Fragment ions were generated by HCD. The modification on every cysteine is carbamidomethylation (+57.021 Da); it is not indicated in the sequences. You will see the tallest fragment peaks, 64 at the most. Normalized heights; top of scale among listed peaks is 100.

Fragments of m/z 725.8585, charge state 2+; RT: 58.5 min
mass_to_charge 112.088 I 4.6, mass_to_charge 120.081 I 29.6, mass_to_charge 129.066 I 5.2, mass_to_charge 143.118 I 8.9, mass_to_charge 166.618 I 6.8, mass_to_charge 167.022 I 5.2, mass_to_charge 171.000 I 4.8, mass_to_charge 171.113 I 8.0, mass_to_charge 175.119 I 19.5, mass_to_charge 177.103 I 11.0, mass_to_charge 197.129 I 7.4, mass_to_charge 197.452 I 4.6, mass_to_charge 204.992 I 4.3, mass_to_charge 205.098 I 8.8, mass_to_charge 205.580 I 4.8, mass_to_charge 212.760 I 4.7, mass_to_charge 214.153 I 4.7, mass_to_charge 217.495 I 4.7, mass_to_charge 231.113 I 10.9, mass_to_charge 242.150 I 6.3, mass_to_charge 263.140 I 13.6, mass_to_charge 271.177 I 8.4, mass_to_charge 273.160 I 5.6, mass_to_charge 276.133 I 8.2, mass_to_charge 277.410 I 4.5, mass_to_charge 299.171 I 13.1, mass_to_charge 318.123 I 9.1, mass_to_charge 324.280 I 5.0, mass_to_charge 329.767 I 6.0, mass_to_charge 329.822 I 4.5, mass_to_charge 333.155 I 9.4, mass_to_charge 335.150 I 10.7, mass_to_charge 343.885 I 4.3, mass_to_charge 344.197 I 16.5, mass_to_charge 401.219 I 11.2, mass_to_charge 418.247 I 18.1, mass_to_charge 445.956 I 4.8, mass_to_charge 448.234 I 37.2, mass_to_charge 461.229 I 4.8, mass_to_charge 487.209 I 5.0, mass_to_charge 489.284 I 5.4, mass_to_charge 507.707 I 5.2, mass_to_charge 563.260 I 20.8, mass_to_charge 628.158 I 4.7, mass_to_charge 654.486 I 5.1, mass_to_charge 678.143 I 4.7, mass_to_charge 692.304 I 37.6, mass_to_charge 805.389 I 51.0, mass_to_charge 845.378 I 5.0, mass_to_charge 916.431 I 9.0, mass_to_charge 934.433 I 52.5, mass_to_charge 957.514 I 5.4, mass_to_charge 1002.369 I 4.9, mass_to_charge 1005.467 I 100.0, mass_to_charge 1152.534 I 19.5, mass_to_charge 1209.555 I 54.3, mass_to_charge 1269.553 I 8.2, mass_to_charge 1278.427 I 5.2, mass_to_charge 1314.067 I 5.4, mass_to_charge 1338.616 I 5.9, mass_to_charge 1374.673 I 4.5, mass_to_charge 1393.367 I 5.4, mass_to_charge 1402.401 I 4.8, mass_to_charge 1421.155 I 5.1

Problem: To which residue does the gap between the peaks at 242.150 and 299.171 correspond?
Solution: Peak-to-peak difference 57.021; matches glycine (G), residue mass 57.021.

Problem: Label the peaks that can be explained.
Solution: y1 175.119, y2 335.150, y3 448.234, y4 563.260, y5 692.304, y6 805.389, y7 934.433, y8 1005.467, y9 1152.534, y10 1209.555, b2 129.066, b3 242.150, b4 299.171, y2-NH3 318.123, a3 214.153, a4 271.177, GL-CO internal 143.118, GL internal 171.113, GF-CO internal 177.103, GF internal 205.098, GFA internal 276.133, immonium R-NH3 112.088, immonium F 120.081

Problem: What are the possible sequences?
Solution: AGLGFAELQ(deam)DLCR [99%]

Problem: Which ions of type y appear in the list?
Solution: y1, y2, y3, y4, y5, y6, y7, y8, y9 and y10.

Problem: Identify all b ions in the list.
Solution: b2, b3 and b4.

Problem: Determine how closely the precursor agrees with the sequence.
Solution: The mass error is +7.0 ppm, as the calculated m/z is 725.8534.